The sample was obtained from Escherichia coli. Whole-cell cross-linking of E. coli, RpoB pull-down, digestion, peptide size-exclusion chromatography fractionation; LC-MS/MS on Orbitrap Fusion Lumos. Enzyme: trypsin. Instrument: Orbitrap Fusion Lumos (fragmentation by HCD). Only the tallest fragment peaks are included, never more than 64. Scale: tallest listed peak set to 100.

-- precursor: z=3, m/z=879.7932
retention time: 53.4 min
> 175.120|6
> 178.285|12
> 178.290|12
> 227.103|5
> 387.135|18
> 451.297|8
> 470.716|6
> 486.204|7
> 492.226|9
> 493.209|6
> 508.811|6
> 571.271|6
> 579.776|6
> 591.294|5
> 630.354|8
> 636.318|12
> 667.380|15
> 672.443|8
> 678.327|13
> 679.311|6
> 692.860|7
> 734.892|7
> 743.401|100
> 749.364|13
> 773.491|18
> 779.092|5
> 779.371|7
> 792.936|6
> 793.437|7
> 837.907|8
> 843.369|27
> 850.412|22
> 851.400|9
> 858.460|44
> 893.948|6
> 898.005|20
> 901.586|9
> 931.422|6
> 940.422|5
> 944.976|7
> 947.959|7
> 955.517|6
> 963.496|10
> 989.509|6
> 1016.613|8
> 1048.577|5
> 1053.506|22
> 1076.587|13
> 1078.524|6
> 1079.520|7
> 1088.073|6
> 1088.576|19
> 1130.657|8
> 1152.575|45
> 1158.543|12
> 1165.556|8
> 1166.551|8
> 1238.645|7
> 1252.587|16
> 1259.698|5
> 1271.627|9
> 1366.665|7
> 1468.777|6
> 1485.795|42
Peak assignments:
- 175.120: y1
- 227.103: internal PE
- 387.135: b3
- 451.297: y8++
- 470.716: b9++
- 486.204: b4
- 508.811: y9++
- 630.354: y11++
- 672.443: y6
- 734.892: y13-NH3++
- 743.401: y13++
- 773.491: y7
- 779.371: b8-CH4SO
- 792.936: y14++
- 793.437: y14++ 13C
- 843.369: b8
- 858.460: p-CH4SO+++
- 898.005: y16++
- 901.586: y8
- 940.422: b9
- 955.517: y17++
- 989.509: b10-CH4SO
- 1016.613: y9
- 1053.506: b10
- 1076.587: y20++
- 1088.576: b11-CH4SO
- 1130.657: y10
- 1152.575: b11
- 1259.698: y11
- 1468.777: y13-NH3
- 1485.795: y13
Top hit: (pyro)-QM(ox)QVGGKDPLVPEENDKTTVIALR (secure)
Theoretical neutral mass: 2636.3480 Da; Matched intensity: 63%; Bond coverage: 14 of 23; Protein match: DNA-directed RNA polymerase subunit omega (rpoZ, P0A802); Species: Escherichia coli